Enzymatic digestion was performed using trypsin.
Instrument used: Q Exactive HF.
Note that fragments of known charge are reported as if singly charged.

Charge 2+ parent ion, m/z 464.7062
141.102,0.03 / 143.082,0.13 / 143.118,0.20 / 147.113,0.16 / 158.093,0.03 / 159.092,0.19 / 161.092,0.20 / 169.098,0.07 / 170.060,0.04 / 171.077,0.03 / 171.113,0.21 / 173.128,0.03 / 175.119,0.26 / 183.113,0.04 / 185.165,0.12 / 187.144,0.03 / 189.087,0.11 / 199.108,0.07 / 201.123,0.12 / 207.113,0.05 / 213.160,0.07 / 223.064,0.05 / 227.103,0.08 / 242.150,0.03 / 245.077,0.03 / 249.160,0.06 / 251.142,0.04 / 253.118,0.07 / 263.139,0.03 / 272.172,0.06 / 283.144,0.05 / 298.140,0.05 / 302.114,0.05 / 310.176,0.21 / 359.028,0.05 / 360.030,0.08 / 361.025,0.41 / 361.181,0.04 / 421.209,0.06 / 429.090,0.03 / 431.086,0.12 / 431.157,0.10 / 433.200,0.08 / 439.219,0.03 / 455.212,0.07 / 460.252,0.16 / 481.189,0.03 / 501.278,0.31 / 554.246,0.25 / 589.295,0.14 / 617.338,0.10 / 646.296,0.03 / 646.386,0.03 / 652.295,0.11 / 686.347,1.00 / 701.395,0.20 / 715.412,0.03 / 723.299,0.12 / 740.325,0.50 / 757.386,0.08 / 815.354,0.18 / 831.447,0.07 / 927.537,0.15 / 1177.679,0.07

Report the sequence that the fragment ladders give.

The precursor's neutral mass is 927.398 Da, given m/z 464.7062 and charge 2+.

y ions, from the C-terminus, starting at water plus a proton (19.018):
y1 147.113: +128.095 = K
y2 310.176: +163.063 = Y
y3 439.219: +129.043 = E
y4 554.246: +115.027 = D
y5 740.325: +186.079 = W
From the last y ion to the whole peptide (MH+): 188.08 = possibly G + M, or S + T

These steps get as far as (188.08 Da)WDEYK, leaving the gaps open.

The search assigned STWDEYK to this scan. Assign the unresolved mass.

188.08: ST, 188.080 by calculation
Its calculated mass is 927.397 Da, and the precursor gives 927.398.

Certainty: near certain
Peak identities: 147.113 -> y(1) | 159.092 -> imm(W) | 161.092 -> a(2) | 171.077 -> b(2)-H2O | 189.087 -> b(2) | 310.176 -> y(2) | 421.209 -> y(3)-H2O | 431.157 -> int. WDE | 439.219 -> y(3) | 554.246 -> y(4) | 723.299 -> y(5)-NH3 | 740.325 -> y(5)